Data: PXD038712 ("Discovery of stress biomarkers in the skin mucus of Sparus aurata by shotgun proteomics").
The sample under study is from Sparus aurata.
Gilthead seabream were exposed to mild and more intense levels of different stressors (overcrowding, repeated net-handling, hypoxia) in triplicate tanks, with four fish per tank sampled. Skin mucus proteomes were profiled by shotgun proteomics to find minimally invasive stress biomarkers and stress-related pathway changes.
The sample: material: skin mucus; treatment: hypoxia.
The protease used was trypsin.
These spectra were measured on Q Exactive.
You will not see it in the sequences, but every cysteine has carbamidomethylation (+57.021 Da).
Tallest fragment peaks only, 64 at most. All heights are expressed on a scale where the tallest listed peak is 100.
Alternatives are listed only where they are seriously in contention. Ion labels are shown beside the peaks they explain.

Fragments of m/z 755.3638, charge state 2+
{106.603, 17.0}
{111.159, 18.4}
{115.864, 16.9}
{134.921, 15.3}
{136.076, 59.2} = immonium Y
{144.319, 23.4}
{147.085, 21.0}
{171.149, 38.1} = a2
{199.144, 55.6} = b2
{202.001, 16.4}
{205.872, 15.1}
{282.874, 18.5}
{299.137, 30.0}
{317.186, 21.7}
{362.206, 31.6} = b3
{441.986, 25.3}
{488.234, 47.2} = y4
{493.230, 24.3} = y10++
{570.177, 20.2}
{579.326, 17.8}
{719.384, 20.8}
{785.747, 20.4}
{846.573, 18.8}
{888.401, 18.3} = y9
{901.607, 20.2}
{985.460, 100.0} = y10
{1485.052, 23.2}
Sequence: VVYYPASGGQPDEK
Chance of being right: 0.90
PTMs: none; Formula: C68H100N16O23; Intensity explained: 50%; From protein: Collagen type XIV alpha 1 chain (COL14A1, A0A671TMY4); Position in protein: 388-401; Residues whose order the peaks leave open: A6-Q10, P11-K14